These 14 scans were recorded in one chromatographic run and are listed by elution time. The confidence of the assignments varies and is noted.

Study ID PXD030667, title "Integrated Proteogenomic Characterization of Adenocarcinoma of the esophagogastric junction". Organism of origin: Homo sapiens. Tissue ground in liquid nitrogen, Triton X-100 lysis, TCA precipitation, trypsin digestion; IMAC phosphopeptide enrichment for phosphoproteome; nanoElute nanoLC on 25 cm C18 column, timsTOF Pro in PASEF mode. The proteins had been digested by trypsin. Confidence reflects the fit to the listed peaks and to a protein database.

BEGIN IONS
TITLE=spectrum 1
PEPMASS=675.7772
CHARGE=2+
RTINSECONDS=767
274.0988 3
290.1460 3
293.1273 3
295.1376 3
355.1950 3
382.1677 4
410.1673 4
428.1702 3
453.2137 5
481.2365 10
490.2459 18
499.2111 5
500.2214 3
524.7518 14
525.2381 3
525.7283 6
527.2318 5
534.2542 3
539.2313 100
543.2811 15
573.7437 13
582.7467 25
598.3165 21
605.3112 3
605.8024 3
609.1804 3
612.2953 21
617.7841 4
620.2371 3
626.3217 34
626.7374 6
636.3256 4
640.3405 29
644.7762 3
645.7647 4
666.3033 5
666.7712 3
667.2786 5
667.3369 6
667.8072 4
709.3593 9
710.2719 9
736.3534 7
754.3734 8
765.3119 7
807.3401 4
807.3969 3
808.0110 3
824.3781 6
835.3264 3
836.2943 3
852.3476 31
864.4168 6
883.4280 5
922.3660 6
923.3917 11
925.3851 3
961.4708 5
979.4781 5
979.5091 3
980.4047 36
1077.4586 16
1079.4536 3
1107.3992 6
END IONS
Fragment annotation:
mz,ion
539.2313,y10²⁺
980.4047,y9
852.3476,y7
582.7467,y11²⁺
598.3165,y5
490.2459,y10-H3PO4²⁺
1077.4586,y10
573.7437,y11-H2O²⁺
923.3917,y8
754.3734,y7-H3PO4
765.3119,y6
1107.3992,b11
667.3369,y6-H3PO4
499.2111,b6
667.2786,prec-H2O²⁺ isotope
979.4781,y10-H3PO4
410.1673,b5-H2O
666.7712,prec-H2O²⁺
428.1702,b5
355.1950,y3-NH3
835.3264,y7-NH3
274.0988,b3
Sequence: ADSPGASS[Phospho]PEQPK - very high, 99%
Chemical formula: C52H84N15O25P; Calculated monoisotopic mass: 1349.5500 Da; Protein match: ETS-related transcription factor Elf-1 (ELF1, P32519); Precursor neutral mass: 1349.540 Da

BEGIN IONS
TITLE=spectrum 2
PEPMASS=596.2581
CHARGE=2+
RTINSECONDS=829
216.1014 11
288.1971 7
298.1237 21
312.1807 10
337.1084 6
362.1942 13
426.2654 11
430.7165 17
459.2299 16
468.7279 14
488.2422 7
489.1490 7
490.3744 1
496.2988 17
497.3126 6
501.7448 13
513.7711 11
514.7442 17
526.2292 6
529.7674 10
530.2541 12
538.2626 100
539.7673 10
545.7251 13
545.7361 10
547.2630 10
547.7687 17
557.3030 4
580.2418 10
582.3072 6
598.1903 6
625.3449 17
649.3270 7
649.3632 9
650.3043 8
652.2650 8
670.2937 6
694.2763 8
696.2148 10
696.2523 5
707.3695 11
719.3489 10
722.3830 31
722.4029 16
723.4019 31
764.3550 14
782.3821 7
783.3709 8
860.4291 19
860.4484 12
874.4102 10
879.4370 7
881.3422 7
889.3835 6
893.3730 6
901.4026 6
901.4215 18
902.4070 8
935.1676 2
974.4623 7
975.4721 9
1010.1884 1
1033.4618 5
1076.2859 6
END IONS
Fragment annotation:
mz,ion
625.3449,y5
496.2988,y4
722.4029,y6
216.1014,b3
545.7361,y10²⁺
547.2630,prec-H3PO4²⁺
312.1807,y2
696.2148,b7
782.3821,b9-H3PO4
889.3835,y7
1033.4618,y9
Sequence: TGGSS[Phospho]PEALHR - high, 85% / TGGS[Phospho]SPEALHR - very low, 10%
These differ only in where the modification sits.
Chemical formula: C45H75N16O20P; Calculated monoisotopic mass: 1190.5081 Da; Protein match: Tyrosine-protein kinase ABL2 (ABL2, P42684); Precursor neutral mass: 1190.502 Da

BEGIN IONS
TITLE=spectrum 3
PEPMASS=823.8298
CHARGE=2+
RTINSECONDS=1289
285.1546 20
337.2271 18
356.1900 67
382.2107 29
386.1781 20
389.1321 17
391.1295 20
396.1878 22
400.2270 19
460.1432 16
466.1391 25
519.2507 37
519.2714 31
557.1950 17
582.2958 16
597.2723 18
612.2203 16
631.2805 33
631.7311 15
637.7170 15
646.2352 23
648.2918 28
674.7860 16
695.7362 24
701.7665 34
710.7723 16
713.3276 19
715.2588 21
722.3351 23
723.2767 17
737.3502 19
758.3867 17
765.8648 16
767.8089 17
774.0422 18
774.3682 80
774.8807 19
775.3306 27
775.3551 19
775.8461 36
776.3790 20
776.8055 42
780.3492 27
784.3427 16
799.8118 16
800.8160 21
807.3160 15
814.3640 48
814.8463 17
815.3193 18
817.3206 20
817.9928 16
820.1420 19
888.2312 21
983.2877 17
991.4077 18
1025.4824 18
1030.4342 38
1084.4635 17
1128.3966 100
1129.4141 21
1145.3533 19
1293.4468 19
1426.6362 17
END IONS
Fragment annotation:
mz,ion
1128.3966,b9
356.1900,b3
1030.4342,y9-H3PO4
519.2507,b4
519.2714,y4
646.2352,y10²⁺
713.3276,b6-H2O
815.3193,prec-NH3²⁺
637.7170,y10-NH3²⁺
Sequence: NLQYPDDS[Phospho]DDEKK - very low, 35%
Precursor neutral mass: 1645.645 Da

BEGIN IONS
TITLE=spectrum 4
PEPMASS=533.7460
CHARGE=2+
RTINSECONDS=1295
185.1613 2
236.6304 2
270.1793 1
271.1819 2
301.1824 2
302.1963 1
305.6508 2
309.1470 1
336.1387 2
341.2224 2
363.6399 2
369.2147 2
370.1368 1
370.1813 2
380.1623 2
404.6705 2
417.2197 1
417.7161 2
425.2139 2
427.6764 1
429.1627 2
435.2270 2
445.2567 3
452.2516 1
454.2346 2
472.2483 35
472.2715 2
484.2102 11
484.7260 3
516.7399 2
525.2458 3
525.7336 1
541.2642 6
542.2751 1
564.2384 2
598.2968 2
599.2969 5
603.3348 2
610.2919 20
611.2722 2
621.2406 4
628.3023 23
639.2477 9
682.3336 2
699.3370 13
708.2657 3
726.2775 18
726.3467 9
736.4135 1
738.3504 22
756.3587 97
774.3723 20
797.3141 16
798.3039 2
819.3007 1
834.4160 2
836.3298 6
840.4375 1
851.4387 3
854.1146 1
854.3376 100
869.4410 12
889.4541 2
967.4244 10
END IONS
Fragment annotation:
mz,ion
854.3376,y8
756.3587,y8-H3PO4
472.2483,y4
628.3023,y6-H3PO4
726.2775,y6
797.3141,y7
699.3370,y7-H3PO4
869.4410,y9-H3PO4
484.2102,y9²⁺
967.4244,y9
639.2477,y5
541.2642,y5-H3PO4
836.3298,y8-H2O
621.2406,y5-H2O
708.2657,y6-H2O
435.2270,y9-H3PO4²⁺
185.1613,a2
363.6399,y6²⁺
454.2346,y4-H2O
341.2224,b4
270.1793,b3
427.6764,y8²⁺
Sequence: VLGASS[Phospho]PEAR - very high, 99%
Chemical formula: C41H72N13O18P; Calculated monoisotopic mass: 1065.4856 Da; Protein match: PHD finger protein 11 (PHF11, Q9UIL8); Precursor neutral mass: 1065.477 Da

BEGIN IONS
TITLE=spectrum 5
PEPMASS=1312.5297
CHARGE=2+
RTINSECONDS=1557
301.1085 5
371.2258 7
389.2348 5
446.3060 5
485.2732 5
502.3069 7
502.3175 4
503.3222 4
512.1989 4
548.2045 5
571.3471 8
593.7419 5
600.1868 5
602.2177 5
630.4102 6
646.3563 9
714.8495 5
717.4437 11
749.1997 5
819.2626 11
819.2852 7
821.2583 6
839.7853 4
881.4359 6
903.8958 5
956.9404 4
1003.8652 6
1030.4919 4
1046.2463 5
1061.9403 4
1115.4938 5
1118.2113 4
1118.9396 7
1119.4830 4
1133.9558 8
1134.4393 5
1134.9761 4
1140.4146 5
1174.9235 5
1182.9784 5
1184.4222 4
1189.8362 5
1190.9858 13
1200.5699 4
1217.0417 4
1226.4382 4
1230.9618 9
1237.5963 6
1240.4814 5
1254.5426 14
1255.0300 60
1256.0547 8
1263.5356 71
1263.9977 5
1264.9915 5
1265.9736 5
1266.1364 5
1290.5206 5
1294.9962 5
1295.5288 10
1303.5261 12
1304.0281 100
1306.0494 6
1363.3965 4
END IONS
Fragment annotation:
mz,ion
1263.5356,prec-H3PO4²⁺
1190.9858,y20²⁺
1303.5261,prec-H2O²⁺
717.4437,y6
1230.9618,b21-NH3²⁺
371.2258,y3-H2O
630.4102,y5
389.2348,y3
301.1085,b3
502.3175,y4
Sequence: QN[Deamidated]GS[Phospho]NDSDRYSDNEEDSKIELK - low, 60% / Q[Deamidated]NGS[Phospho]NDSDRYSDNEEDSKIELK - very low, 10%
Precursor neutral mass: 2623.045 Da

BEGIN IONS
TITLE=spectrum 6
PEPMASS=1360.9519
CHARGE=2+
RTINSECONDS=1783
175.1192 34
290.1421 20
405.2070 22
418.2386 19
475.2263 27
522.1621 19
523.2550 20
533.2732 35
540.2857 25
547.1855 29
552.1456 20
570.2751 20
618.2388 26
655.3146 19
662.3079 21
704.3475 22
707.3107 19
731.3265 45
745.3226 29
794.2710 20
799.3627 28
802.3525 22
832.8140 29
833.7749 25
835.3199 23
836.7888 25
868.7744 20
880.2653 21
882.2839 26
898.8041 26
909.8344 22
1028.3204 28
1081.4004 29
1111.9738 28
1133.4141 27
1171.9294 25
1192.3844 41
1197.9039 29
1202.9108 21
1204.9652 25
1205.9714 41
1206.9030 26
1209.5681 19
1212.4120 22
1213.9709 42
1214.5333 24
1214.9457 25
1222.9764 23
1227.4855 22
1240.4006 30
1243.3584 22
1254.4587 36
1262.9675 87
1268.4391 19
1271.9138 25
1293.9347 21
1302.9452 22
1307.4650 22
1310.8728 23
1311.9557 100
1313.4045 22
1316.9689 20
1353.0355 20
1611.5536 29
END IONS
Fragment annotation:
mz,ion
1311.9557,prec-H3PO4²⁺
731.3265,b5
533.2732,y4
175.1192,y1
1240.4006,y18²⁺
1081.4004,y8
799.3627,y6
1028.3204,y16-H3PO4²⁺
1227.4855,y10-H3PO4
1307.4650,y10-H2O
405.2070,b3
662.3079,y5
290.1421,y2
868.7744,y13²⁺
418.2386,y3
Sequence: LQYYYSS[Phospho]S[Phospho]EDEDS[Phospho]DHEDKDR - low, 40% / LQYYYS[Phospho]SS[Phospho]EDEDS[Phospho]DHEDKDR - very low, 15% / LQYYYS[Phospho]S[Phospho]SEDEDS[Phospho]DHEDKDR - very low, 10% / LQYYY[Phospho]SSS[Phospho]EDEDS[Phospho]DHEDKDR - very low, 10%
These differ only in where the modification sits.
Precursor neutral mass: 2719.889 Da

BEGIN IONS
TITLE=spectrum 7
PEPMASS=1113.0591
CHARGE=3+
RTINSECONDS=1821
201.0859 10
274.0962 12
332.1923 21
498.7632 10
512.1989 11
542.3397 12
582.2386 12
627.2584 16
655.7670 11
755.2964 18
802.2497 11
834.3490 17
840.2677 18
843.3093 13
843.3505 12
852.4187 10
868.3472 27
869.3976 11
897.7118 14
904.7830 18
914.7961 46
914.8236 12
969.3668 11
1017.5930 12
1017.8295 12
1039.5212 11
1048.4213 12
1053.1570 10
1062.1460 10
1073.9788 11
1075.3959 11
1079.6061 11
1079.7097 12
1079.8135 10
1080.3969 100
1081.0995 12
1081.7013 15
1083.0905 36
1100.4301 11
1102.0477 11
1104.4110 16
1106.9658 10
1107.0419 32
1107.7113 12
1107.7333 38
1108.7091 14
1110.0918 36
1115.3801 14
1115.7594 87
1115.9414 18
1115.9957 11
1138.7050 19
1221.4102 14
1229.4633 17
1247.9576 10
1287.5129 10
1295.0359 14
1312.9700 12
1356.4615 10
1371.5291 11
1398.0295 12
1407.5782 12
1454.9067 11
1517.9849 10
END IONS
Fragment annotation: none made
Sequence: no reliable match
Precursor neutral mass: 3336.155 Da

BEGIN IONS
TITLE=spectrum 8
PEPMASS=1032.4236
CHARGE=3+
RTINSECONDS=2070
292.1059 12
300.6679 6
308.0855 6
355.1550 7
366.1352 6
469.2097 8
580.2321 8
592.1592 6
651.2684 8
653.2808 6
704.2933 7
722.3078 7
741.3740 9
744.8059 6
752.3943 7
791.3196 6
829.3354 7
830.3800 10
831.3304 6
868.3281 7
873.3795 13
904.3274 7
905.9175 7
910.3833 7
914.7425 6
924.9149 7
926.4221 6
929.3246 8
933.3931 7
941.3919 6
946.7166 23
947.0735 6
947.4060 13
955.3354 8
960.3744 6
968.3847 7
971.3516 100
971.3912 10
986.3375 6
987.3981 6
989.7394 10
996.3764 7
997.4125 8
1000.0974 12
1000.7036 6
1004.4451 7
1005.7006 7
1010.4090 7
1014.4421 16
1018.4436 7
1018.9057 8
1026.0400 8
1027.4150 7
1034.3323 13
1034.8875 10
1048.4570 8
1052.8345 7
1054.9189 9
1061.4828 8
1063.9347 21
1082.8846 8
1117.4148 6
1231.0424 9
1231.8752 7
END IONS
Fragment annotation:
mz,ion
1063.9347,y20²⁺
1054.9189,y20-H2O²⁺
968.3847,b10
355.1550,b4
653.2808,b7
Sequence: AGEPNSPDAEEANS[Phospho]PDVTAGC[Carbamidomethyl]DPAGVHPPR picked at isotope +1 - very low, 30% / AGEPNSPDAEEANSPDVT[Phospho]AGC[Carbamidomethyl]DPAGVHPPR picked at isotope +1 - very low, 15%
These differ only in where the modification sits.
Precursor neutral mass: 3094.249 Da (M+1 peak)

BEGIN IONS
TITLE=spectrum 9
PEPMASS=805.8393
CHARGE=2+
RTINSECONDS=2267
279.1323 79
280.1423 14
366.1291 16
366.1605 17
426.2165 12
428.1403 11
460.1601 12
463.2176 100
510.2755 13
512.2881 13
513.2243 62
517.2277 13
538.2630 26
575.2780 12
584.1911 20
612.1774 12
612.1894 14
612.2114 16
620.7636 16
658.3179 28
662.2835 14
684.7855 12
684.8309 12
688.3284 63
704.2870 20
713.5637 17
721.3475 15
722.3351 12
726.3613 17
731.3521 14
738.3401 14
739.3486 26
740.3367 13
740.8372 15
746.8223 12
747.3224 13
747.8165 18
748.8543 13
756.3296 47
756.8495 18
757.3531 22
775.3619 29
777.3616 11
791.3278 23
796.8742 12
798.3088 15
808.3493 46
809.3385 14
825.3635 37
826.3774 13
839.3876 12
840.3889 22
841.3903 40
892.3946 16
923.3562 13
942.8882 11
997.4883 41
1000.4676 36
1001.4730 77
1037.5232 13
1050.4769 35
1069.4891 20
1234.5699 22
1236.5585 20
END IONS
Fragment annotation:
mz,ion
463.2176,y4
279.1323,y2
688.3284,y6
513.2243,b5-H3PO4
825.3635,b8-H3PO4
1000.4676,y9
1050.4769,b10-H3PO4
775.3619,y7
538.2630,int(PQSPQ)
757.3531,y7-H2O
1234.5699,b12-H3PO4
756.8495,prec-H3PO4²⁺
366.1605,y3
738.3401,b7-H3PO4
923.3562,b8
Sequence: DTLS[Phospho]NPQSPQPSPY - moderate, 80% / DT[Phospho]LSNPQSPQPSPY - very low, 10%
These differ only in where the modification sits.
Protein match: E3 ubiquitin-protein ligase NEDD4-like (NEDD4L, Q96PU5); Precursor neutral mass: 1609.664 Da

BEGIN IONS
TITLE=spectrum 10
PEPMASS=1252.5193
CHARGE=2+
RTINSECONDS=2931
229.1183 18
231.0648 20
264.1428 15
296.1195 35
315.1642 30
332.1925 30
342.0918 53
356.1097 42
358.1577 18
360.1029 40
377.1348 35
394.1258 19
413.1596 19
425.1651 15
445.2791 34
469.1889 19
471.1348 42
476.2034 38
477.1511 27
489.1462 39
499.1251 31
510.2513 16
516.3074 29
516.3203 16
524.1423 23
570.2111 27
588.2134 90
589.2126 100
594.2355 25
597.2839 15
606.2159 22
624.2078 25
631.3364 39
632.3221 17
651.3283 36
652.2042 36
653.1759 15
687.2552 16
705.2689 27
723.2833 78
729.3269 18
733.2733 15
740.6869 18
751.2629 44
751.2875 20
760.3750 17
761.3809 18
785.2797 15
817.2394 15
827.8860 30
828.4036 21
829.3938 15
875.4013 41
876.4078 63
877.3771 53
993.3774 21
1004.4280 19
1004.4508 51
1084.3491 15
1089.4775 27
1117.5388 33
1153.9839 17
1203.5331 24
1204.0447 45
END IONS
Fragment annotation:
mz,ion
589.2126,b5 isotope
588.2134,b5
876.4078,y8 isotope
342.0918,int(EDD-H2O)
1004.4508,y9
875.4013,y8
360.1029,int(EDD)
631.3364,y6
489.1462,int(EEDD)
445.2791,y4
1117.5388,y10
332.1925,y3
315.1642,y3-NH3
827.8860,y15-H2O²⁺
570.2111,b5-H2O
358.1577,b3
229.1183,b2
761.3809,y7 isotope
760.3750,y7
516.3203,y5
Sequence: VEEDDY[Phospho]PSEELLEDEN[Deamidated]AINAK picked at isotope +1 - moderate, 65%
Precursor neutral mass: 2503.024 Da (M+1 peak)

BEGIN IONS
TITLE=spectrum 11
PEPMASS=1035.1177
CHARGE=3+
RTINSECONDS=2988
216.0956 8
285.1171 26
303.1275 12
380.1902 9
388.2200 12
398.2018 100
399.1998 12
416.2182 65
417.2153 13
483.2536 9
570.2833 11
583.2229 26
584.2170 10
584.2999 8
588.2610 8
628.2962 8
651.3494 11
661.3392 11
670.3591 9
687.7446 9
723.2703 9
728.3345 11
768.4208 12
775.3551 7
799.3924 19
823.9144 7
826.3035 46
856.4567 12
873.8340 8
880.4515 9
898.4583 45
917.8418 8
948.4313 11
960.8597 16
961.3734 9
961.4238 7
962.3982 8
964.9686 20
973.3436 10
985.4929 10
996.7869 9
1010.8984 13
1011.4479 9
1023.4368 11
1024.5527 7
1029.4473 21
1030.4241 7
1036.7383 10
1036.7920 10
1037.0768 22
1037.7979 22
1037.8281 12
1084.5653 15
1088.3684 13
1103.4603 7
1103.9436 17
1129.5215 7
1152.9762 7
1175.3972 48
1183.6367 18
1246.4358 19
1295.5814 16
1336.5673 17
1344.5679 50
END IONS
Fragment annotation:
mz,ion
398.2018,b4-H2O
416.2182,b4
1344.5679,y27²⁺
1175.3972,y11
826.3035,y8
898.4583,b9
285.1171,b3-H2O
583.2229,y5
1029.4473,prec-NH3³⁺
1246.4358,y12
799.3924,b8
1183.6367,b12
1295.5814,y27-H3PO4²⁺
960.8597,y19²⁺
1084.5653,b11
1088.3684,y10
303.1275,b3
399.1998,y4-NH3
388.2200,a4
728.3345,y8-H3PO4
570.2833,int(PTNAVS)
985.4929,b10
973.3436,y9
483.2536,int(PTNAV)
687.7446,y13²⁺
880.4515,b9-H2O
723.2703,y14²⁺
216.0956,b2
873.8340,y17²⁺
1103.4603,y22²⁺
1152.9762,y23²⁺
961.4238,y20-H3PO4²⁺
Sequence: NTSIPTNAVSVVSSVDSAQASDM[Oxidation]GGES[Phospho]PGSR - high, 95%
Chemical formula: C120H200N37O55PS; Calculated monoisotopic mass: 3102.3449 Da; Protein match: Lipopolysaccharide-responsive and beige-like anchor protein (LRBA, P50851); Precursor neutral mass: 3102.331 Da

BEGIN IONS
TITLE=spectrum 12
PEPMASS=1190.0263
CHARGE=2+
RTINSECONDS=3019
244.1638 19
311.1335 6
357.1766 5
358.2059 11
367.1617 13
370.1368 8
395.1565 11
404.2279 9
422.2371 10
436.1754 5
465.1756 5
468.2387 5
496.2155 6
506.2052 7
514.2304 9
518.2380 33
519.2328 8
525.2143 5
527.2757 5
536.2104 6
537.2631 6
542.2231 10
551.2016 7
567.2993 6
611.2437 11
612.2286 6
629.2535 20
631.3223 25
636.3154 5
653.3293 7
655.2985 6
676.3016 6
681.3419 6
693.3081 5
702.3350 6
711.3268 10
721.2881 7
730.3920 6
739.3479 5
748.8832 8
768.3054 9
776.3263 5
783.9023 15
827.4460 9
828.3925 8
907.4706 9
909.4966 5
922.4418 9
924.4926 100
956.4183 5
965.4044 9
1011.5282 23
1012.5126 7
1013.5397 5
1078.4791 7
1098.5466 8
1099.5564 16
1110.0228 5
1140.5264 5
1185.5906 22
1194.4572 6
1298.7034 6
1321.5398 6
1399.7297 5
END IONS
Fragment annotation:
mz,ion
924.4926,y8
518.2380,y4
631.3223,y5
1011.5282,y9
1185.5906,y11
629.2535,b6
244.1638,y2
367.1617,a4
395.1565,b4
611.2437,b6-H2O
358.2059,y3
542.2231,b5
907.4706,y8-NH3
827.4460,y7
514.2304,a5
1098.5466,y10
748.8832,y14²⁺
730.3920,y6
681.3419,int(PPVLC[Carbamidomethyl]N)
1194.4572,b11
1399.7297,y13
Sequence: SSGYFSSS[Phospho]PTLSSSPPVLC[Carbamidomethyl]NPK - moderate, 75% / SSGYFSS[Phospho]SPTLSSSPPVLC[Carbamidomethyl]NPK - very low, 20%
These differ only in where the modification sits.
Protein match: DEP domain-containing mTOR-interacting protein (DEPTOR, Q8TB45); Precursor neutral mass: 2378.038 Da

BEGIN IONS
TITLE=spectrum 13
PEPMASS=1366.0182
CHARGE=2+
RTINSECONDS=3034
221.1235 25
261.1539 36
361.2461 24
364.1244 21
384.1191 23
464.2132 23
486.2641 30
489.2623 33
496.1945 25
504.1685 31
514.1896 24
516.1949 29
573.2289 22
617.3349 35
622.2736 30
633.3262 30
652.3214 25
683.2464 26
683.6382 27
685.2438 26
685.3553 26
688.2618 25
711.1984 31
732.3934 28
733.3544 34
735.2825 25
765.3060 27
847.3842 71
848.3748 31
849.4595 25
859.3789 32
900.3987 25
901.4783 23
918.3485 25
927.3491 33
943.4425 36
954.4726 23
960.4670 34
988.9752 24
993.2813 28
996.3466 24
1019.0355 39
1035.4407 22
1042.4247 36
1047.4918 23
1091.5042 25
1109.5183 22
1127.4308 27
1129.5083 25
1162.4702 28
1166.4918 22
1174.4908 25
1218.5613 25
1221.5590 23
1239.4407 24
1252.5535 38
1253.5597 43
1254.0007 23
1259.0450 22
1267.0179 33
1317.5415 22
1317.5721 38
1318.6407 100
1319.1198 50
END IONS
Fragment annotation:
mz,ion
847.3842,y7
1253.5597,y10 isotope
1252.5535,y10
261.1539,y2
943.4425,y8-NH3
617.3349,y5
960.4670,y8
489.2623,y4
765.3060,b6
464.2132,b4
Sequence: NTFTDWSDNDS[Phospho]DYEIDDQDLNK picked at isotope +1 - very low, 35% / NTFTDWS[Phospho]DNDSDYEIDDQDLNK picked at isotope +1 - very low, 30% / NTFTDWS[Phospho]DN[Deamidated]DSDYEIDDQDLNK - very low, 5%
Precursor neutral mass: 2730.022 Da (M+1 peak)

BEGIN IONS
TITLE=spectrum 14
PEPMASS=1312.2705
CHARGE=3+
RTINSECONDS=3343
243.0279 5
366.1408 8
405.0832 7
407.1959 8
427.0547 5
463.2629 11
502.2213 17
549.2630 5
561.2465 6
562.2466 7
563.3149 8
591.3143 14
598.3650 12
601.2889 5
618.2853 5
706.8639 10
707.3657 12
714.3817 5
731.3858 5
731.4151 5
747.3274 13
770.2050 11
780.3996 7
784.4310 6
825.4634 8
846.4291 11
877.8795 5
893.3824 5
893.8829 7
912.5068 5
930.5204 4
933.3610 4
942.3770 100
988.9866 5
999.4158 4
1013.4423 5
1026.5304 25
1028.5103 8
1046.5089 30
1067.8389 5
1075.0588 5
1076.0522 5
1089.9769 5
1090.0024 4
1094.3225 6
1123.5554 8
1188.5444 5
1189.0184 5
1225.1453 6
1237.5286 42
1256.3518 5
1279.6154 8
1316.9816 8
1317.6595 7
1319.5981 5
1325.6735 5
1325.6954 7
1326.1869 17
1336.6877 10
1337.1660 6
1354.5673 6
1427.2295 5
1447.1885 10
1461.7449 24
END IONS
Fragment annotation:
mz,ion
942.3770,y17²⁺
1237.5286,y23²⁺
1026.5304,b21²⁺
1461.7449,b15
591.3143,int(PPPDAL)
463.2629,b5-H3PO4
846.4291,y8
563.3149,int(PPPSAL)
1123.5554,b11
1279.6154,prec-H3PO4³⁺
407.1959,int(PPPD)
893.8829,y17-H3PO4²⁺ isotope
561.2465,b5
1354.5673,y12
893.3824,y17-H3PO4²⁺
731.3858,b15²⁺
549.2630,y5
912.5068,b10-H3PO4
1189.0184,y22²⁺
1075.0588,b22²⁺
1188.5444,y23-H3PO4²⁺
1013.4423,y9
933.3610,y17-H2O²⁺
Sequence: KPPGT[Phospho]PPPSALPLGAPPPDALPPGPT[Phospho]PEDS[Phospho]PSLETGSR - moderate, 70% / KPPGTPPPS[Phospho]ALPLGAPPPDALPPGPT[Phospho]PEDS[Phospho]PSLETGSR - very low, 5%
These differ only in where the modification sits.
Precursor neutral mass: 3933.790 Da